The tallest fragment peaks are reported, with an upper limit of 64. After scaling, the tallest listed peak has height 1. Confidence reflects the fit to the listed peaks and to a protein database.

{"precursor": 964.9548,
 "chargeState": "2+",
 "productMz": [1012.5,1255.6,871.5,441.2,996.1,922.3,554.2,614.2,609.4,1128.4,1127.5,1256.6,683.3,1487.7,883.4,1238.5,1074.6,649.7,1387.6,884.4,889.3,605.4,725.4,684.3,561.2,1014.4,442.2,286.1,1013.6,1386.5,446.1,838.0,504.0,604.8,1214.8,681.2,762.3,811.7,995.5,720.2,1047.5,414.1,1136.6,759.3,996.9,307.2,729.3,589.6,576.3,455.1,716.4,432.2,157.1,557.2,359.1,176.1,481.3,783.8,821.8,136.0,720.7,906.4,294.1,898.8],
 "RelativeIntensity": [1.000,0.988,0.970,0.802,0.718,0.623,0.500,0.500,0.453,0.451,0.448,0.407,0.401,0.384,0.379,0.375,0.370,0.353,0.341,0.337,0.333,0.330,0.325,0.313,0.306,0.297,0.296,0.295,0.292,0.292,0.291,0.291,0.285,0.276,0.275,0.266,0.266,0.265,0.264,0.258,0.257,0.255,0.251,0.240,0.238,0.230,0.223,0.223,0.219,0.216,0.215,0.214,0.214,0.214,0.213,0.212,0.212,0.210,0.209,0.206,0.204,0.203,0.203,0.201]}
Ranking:
#1 VGVGETMQDESLELHER (secure, 99%)
Chemical formula: C79H129N23O31S
Theoretical neutral mass: 1927.8946 Da
Precursor mass error: +0.3 ppm
Share of listed intensity explained: 33%
Cleavages seen: 10 of 16
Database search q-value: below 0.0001
Protein match: Ribonuclease, Rne/Rng family (Tery_0483, Q118Y5)
Location: 490-506
Order taken from the database: V1-G2, V3-E5, S11-L12, H15-R17
Annotated peaks: [(1012.5, "y8"), (1255.6, "y10"), (441.2, "y3"), (554.2, "y4"), (1127.5, "y9"), (1256.6, "y10 13C"), (683.3, "y5"), (1487.7, "y12"), (883.4, "y7"), (442.2, "b5"), (286.1, "y2-H2O"), (1013.6, "y8 13C"), (1386.5, "y11"), (995.5, "y8-NH3"), (157.1, "b2"), (906.4, "y16-H2O^2+")]

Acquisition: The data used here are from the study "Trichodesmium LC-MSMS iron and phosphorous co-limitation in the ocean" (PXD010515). Sampled organism(s): Trichodesmium erythraeum IMS101. Recorded for this sample: strain: IMS101. Enzymatic digestion was performed using trypsin. Acquired on Orbitrap Fusion. Fragment m/z values are accurate only to about 0.5.